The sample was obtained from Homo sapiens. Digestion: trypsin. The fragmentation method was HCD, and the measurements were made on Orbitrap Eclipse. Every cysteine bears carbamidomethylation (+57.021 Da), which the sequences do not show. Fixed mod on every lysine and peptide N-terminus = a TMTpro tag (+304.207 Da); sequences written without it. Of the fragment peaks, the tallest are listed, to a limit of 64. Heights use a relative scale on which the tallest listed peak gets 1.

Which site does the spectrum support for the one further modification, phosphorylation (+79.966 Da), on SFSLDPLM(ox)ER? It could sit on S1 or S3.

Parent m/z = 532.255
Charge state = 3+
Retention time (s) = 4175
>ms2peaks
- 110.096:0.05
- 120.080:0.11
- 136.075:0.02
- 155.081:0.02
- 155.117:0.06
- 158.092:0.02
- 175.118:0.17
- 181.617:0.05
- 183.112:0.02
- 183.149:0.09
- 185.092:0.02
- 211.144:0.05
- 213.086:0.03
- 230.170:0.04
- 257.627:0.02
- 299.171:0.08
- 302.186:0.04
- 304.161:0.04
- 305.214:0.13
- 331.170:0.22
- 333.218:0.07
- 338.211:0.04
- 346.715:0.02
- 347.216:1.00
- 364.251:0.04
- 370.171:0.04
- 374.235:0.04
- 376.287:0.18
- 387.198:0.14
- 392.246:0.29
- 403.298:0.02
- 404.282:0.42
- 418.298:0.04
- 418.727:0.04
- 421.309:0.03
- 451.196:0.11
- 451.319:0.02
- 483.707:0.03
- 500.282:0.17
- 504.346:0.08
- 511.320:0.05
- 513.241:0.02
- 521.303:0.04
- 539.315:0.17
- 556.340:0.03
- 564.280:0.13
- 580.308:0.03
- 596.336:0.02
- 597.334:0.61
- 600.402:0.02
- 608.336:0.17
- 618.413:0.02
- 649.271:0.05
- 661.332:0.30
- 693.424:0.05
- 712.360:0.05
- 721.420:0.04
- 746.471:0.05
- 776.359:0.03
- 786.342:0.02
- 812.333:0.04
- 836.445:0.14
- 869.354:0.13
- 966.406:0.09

S3 bears the modification, and the peptide is SFS(ph)LDPLM(ox)ER. The site that agrees with b1 at 392.246 and b2 at 539.315 is S3 and not S1.

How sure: 99%
Labelled peaks:
120.080	imm F
158.092	y1-NH3
175.118	y1
299.171	y5-CH4SO²⁺
304.161	y2
305.214	tag ion
331.170	y5²⁺
364.251	a1
387.198	y3-CH4SO
392.246	b1
451.196	y3
500.282	y4-CH4SO
511.320	a2
521.303	b2-H2O
539.315	b2
564.280	y4
597.334	y5-CH4SO
608.336	b3-H3PO4
661.332	y5
712.360	y6-CH4SO
721.420	b4-H3PO4
776.359	y6
836.445	b5-H3PO4